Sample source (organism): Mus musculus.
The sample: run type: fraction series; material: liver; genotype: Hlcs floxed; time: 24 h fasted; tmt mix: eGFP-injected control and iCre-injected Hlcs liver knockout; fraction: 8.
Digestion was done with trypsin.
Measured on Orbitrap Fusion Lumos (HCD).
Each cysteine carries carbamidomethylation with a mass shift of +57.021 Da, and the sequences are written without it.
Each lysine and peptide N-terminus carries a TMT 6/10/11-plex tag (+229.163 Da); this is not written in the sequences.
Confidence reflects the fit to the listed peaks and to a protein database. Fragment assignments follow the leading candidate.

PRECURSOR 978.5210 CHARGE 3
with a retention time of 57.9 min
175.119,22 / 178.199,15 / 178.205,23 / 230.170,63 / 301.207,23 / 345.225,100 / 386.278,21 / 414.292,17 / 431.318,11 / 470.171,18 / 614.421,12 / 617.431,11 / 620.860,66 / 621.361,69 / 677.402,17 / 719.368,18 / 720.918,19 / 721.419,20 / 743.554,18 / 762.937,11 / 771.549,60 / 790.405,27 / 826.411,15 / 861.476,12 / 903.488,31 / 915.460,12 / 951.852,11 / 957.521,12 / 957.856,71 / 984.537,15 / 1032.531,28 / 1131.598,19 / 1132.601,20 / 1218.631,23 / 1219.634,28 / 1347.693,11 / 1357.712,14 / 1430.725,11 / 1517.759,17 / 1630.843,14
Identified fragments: 175.119 (y1), 345.225 (y3), 719.368 (y7), 790.405 (y8), 903.488 (y9), 1032.531 (y10), 1131.598 (y11), 1218.631 (y12), 301.207 (b1), 414.292 (b2), 771.549 (b3), 386.278 (b3^2+), 620.860 (b7^2+), 677.402 (b8^2+), 720.918 (b9^2+), 743.554 (a3), 470.171 (int PPCD), 230.170 (whole tag), 621.361 (b7^2+ isotope), 721.419 (b9^2+ isotope), 1132.601 (y11 isotope), 1219.634 (y12 isotope)
Best candidate: ALKPPCDLSM(ox)QSVEIAGTTDGIR [99%]
Modifications: oxidation on M10
Cleavages seen: 14 of 22
Order not fixed by the main ion series: P4-D7, M10-Q11, G17-D20, G21-I22